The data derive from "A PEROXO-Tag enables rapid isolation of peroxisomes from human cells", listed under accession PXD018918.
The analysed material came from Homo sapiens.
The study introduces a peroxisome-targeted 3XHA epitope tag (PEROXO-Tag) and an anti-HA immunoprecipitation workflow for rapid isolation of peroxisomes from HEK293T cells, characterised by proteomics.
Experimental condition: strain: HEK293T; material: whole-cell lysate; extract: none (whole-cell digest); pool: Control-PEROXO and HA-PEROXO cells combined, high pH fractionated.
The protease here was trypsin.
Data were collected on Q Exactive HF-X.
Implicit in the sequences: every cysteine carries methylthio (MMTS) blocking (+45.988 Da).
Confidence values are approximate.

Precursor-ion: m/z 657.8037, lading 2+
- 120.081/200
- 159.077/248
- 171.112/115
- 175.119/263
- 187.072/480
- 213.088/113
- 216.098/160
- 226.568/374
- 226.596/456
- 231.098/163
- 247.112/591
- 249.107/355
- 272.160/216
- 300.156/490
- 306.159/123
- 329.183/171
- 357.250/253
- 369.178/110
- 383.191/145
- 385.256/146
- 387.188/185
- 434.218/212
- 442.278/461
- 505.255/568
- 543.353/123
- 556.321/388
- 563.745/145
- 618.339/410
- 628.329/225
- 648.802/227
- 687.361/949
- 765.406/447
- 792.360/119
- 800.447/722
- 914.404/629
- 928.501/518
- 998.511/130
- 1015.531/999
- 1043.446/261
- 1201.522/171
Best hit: LGTECFLAQMR
Confidence in the match: 99%
Chemical formula: C55H91N15O16S3
Matched intensity: 32%
Backbone bonds with an ion: 10 of 10
Protein match: Centromere/kinetochore protein zw10 homolog (ZW10, O43264)
Residues: 584-594
Protein's organism: Homo sapiens
Assigned peaks:
120.081,imm F
171.112,b2
175.119,y1
272.160,b3
306.159,y2
383.191,b4-H2O
434.218,y3
505.255,y4
563.745,y9-H2O++
618.339,y5
648.802,precursor-H2O++
765.406,y6
914.404,y7
1043.446,y8
1201.522,y10